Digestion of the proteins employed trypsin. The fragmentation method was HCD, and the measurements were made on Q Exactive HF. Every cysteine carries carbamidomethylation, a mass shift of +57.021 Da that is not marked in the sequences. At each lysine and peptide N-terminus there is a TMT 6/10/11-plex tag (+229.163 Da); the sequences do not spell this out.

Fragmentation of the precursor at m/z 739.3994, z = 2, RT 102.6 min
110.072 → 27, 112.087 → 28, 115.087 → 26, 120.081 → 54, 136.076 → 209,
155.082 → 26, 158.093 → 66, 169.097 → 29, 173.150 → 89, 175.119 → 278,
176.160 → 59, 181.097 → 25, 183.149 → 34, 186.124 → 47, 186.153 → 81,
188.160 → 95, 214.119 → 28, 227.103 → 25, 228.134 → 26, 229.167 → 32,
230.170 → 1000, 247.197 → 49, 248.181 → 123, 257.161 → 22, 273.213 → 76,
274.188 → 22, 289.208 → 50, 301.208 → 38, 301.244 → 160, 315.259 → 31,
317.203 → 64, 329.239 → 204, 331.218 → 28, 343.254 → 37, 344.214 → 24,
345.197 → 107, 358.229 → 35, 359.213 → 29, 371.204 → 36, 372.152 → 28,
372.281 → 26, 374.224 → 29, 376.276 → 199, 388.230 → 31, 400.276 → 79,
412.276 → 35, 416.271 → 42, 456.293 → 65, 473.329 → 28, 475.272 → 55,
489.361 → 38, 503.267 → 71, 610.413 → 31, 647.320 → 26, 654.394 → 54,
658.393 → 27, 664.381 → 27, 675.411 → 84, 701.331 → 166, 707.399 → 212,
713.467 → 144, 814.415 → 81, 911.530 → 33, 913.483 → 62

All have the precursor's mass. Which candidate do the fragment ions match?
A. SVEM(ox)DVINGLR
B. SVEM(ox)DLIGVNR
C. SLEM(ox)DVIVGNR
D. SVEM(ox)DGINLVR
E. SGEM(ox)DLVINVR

E = SGEM(ox)DLVINVR. Matched b and y ions: 3 for A, 4 for B, 2 for C, 4 for D and 7 for E.

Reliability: confident, 99%
Annotated peaks: 112.087 -> immonium R-17, 158.093 -> y1-17, 175.119 -> y1, 230.170 -> cleaved tag, 257.161 -> y2-17, 274.188 -> y2, 289.208 -> a1, 317.203 -> b1, 371.204 -> y3-17, 374.224 -> b2, 388.230 -> y3, 475.272 -> a3, 503.267 -> b3, 701.331 -> b5-64, 707.399 -> p-64(2+), 713.467 -> y6, 814.415 -> b6-64, 911.530 -> y8-64, 913.483 -> b7-64